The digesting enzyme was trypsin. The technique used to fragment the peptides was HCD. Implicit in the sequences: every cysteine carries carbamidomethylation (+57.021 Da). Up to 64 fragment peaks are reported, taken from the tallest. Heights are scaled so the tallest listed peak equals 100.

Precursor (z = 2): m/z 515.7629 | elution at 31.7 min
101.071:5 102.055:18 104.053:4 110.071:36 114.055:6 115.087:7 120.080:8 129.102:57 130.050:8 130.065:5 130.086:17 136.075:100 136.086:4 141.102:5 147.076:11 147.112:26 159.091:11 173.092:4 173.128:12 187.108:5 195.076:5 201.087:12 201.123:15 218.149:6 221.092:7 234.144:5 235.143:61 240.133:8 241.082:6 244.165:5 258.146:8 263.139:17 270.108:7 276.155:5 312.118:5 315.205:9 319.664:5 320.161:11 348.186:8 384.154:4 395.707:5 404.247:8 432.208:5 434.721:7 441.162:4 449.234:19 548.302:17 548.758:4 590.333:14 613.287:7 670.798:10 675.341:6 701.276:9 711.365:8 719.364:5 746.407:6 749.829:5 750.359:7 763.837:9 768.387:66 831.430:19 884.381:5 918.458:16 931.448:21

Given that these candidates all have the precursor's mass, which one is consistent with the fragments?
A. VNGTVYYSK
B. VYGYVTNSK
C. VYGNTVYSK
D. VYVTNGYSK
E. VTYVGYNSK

B
Per candidate, the matched b and y ions number 3 for A, 10 for B, 7 for C, 5 for D and 5 for E.

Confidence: 99%
Peak assignments: 129.10 is y1-H2O+, 130.09 is y1-NH3+, 136.08 is immonium Y, 147.11 is y1+, 173.13 is internal-VT-CO, 201.12 is internal-VT, 221.09 is internal-YG, 234.14 is y2+, 235.14 is a2+, 263.14 is b2+, 320.16 is b3+, 348.19 is y3+, 384.15 is internal-YGY, 432.21 is y4-NH3+, 449.23 is y4+, 548.30 is y5+, 711.37 is y6+, 768.39 is y7+, 931.45 is y8+